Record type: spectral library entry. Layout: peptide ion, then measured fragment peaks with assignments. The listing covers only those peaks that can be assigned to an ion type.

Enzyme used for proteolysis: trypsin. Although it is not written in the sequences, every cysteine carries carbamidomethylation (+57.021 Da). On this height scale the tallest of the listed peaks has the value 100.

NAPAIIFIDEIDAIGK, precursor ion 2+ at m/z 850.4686
- 120.081 <4%> F immonium
- 129.102 <6%> y(1)-H2O
- 141.102 <22%> internal-AP-CO
- 147.112 <6%> y(1)
- 157.133 <2%> internal-AI-CO
- 158.092 <31%> a(2)
- 169.097 <100%> internal-AP
- 185.128 <2%> internal-AI
- 186.087 <21%> b(2)
- 186.123 <7%> y(2)-H2O
- 187.107 <4%> y(2)-NH3
- 199.180 <6%> internal-II-CO
- 204.134 <29%> y(2)
- 227.175 <5%> internal-II
- 233.164 <3%> internal-IF-CO
- 240.134 <4%> internal-APA
- 245.076 <4%> internal-DE
- 261.159 <5%> internal-IF
- 265.129 <3%> b(3)-H2O
- 266.113 <4%> b(3)-NH3
- 282.180 <89%> internal-PAI
- 283.139 <26%> b(3)
- 300.155 <4%> internal-IDA
- 317.217 <10%> y(3)
- 337.149 <18%> b(4)-NH3
- 353.217 <4%> internal-APAI
- 354.176 <26%> b(4)
- 358.160 <7%> internal-IDE
- 374.243 <4%> internal-IIF
- 388.254 <21%> y(4)
- 395.264 <22%> internal-PAII
- 429.196 <4%> internal-EIDA
- 439.265 <9%> a(5)
- 450.234 <11%> b(5)-NH3
- 467.260 <20%> b(5)
- 473.187 <3%> internal-DEID
- 503.281 <17%> y(5)
- 505.226 <6%> internal-FIDE
- 542.332 <15%> internal-PAIIF
- 552.349 <2%> a(6)
- 563.315 <4%> b(6)-NH3
- 580.341 <8%> b(6)
- 616.364 <9%> y(6)
- 655.416 <5%> internal-PAIIFI
- 745.408 <12%> y(7)
- 757.922 <6%> y(14)++
- 860.432 <34%> y(8)
- 973.517 <34%> y(9)
- 1102.572 <3%> y(10)-H2O
- 1120.586 <75%> y(10)
- 1233.669 <49%> y(11)
- 1346.759 <14%> y(12)
- 1417.793 <7%> y(13)
- 1514.848 <8%> y(14)
Match confidence: confident